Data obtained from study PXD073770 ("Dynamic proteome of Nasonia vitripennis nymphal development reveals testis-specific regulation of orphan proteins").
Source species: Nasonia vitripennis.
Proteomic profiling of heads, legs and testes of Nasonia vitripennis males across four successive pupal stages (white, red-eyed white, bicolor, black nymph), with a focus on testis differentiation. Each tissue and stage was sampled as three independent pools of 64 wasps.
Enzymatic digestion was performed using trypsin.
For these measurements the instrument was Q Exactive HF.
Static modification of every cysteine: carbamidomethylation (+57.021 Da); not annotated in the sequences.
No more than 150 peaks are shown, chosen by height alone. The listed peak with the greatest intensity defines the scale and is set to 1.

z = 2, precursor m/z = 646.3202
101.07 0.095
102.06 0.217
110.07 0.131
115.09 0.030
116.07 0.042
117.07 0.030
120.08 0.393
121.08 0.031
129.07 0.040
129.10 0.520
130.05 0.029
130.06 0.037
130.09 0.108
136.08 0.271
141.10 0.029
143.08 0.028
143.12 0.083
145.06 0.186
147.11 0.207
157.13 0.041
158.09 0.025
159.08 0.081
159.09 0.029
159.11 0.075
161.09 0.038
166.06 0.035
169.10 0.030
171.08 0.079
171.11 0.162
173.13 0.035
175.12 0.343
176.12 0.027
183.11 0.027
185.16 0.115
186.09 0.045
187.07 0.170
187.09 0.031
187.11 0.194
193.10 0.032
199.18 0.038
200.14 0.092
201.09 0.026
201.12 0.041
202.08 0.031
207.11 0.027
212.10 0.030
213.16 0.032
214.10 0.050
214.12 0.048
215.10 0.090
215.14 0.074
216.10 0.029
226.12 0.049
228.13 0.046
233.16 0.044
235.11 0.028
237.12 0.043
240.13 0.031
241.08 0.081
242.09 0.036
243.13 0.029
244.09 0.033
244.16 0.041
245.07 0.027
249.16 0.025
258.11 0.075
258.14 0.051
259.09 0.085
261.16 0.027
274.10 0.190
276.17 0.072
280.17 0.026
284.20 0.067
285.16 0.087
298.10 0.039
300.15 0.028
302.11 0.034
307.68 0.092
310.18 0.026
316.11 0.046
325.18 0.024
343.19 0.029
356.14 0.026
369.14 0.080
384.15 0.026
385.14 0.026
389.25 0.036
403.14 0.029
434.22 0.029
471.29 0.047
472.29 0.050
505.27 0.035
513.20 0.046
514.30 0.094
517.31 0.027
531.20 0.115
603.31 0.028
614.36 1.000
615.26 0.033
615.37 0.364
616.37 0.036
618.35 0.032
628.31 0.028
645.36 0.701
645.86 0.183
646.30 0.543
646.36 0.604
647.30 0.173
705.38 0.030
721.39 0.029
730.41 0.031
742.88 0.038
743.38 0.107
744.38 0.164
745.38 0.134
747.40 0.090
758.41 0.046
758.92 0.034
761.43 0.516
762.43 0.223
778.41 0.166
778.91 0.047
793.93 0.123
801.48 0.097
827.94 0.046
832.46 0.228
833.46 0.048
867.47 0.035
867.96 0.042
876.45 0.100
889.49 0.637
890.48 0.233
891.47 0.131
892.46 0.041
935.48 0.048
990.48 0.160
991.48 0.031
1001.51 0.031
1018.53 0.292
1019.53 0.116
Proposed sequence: SGEEGAFPQLTR
Match probability: 99%
Formula: C55H86N16O20; Precursor mass error: +4.2 ppm; Bonds covered: 10 of 11; Protein match: Sperm-associated antigen 1 (100121827, A0A7M7G7E2); Observed mass: 1290.626 Da; Order not fixed by the main ion series: S1-G2
Marked peaks: y5 (614.36), y8 (889.49), y6 (761.43), imm. F (120.08), y5 isotope (615.37), y1 (175.12), y9 (1018.53), y8 isotope (890.48), y7 (832.46), y6 isotope (762.43), imm. E (102.06), b2 (145.06), y9 isotope (1019.53), b6 (531.20), imm. Q (101.07), int. EGA (258.11), y2 (276.17), y7 isotope (833.46), int. GEE (316.11), b6-18 (513.20), int. GEE-18 (298.10), y3 (389.25), imm. F isotope (121.08), y9-17 (1001.51), a2 (117.07), b4 (403.14), int. QLT (343.19), y4 (517.31), y1 isotope (176.12), b4-18 (385.14), y1-17 (158.09), int. QLT-18 (325.18)